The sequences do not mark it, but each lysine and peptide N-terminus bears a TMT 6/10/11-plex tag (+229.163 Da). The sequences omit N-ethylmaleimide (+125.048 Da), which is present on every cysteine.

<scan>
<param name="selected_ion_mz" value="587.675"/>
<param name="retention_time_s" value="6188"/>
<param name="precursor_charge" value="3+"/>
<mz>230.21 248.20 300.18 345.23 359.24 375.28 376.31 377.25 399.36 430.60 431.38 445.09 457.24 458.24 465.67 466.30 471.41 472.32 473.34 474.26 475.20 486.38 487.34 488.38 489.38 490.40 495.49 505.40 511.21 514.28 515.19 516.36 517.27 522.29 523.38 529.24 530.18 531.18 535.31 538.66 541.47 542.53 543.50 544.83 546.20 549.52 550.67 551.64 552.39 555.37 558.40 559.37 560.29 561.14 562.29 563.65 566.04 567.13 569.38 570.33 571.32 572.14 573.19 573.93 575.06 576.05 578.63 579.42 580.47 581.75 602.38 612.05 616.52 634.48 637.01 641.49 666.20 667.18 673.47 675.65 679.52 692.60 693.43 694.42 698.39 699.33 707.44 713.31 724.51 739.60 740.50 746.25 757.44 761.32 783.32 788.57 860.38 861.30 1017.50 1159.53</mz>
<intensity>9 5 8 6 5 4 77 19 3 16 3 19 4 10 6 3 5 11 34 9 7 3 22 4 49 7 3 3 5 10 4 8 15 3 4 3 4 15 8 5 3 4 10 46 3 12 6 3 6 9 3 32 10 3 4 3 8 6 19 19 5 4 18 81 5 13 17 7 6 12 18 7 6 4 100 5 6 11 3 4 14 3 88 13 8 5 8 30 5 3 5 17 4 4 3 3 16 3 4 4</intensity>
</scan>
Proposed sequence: QDEVETEVIIK
Posterior probability: 70%
Other contenders: EQEKEGEPK, probability 15%
Neutral mass: 1760.003 Da
Ion assignments for the first candidate: b9^2+ 637.01 | b10^2+ 693.43 | y1 376.31 | y2 489.38 | b2 473.34 | y1 M+1 377.25 | y3 or b3 602.38 | y7^2+ or b7^2+ 531.18 | p-18^3+ 581.75 | y2-17 472.32 | b2 M+1 474.26 | y2 M+1 490.40 | b8 1159.53

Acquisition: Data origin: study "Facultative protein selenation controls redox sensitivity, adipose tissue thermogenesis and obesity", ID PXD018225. Source species: Mus musculus. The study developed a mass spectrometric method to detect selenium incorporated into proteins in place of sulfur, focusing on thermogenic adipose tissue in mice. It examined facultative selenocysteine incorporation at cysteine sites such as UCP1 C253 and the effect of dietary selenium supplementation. Enzymatic digestion was performed using trypsin. The instrument was LTQ Orbitrap Velos, and the fragmentation method was CID. Fragments were measured at unit resolution, so match them within 0.5 m/z.